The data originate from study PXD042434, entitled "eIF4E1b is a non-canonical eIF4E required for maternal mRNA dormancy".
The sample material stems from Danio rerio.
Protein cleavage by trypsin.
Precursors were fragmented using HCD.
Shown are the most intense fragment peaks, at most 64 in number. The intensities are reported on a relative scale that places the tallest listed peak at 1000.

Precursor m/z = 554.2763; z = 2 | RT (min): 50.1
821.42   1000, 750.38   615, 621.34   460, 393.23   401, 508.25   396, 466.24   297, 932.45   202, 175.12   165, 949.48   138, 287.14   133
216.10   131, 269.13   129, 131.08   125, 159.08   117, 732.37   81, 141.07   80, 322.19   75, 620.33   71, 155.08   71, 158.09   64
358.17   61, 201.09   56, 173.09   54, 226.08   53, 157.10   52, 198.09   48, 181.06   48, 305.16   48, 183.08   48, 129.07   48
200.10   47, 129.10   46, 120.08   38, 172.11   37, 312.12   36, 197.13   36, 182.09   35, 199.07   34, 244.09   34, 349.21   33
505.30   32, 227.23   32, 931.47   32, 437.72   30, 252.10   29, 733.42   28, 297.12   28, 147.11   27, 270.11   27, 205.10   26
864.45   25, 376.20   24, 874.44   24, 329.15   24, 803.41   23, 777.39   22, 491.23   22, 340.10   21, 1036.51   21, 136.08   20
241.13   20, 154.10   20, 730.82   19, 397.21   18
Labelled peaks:
m/z 175.12: y1
m/z 322.19: y2
m/z 393.23: y3
m/z 508.25: y4
m/z 621.34: y5
m/z 750.38: y6
m/z 821.42: y7
m/z 949.48: y8
m/z 1036.51: y9
m/z 159.08: b2
m/z 287.14: b3
m/z 358.17: b4
m/z 158.09: y1-NH3
m/z 305.16: y2-NH3
m/z 376.20: y3-NH3
m/z 491.23: y4-NH3
m/z 732.37: y6-H2O
m/z 803.41: y7-H2O
m/z 931.47: y8-H2O
m/z 932.45: y8-NH3
m/z 466.24: y8-H2O++
m/z 141.07: b2-H2O
m/z 269.13: b3-H2O
m/z 270.11: b3-NH3
m/z 131.08: a2
m/z 172.11: internal QA-CO
m/z 173.09: internal AE-CO
m/z 183.08: internal AE-H2O
m/z 198.09: internal SQ-H2O
m/z 200.10: internal QA
m/z 201.09: internal AE
m/z 216.10: internal SQ
m/z 329.15: internal QAE
m/z 120.08: Imm-F
ID: ASQAEIDAFR
Est. probability: 99%
Elemental formula: C47H74N14O17; Monoisotopic mass: 1106.5356 Da; Cleavages seen: 9 of 9; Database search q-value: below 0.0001; Protein's organism: Danio rerio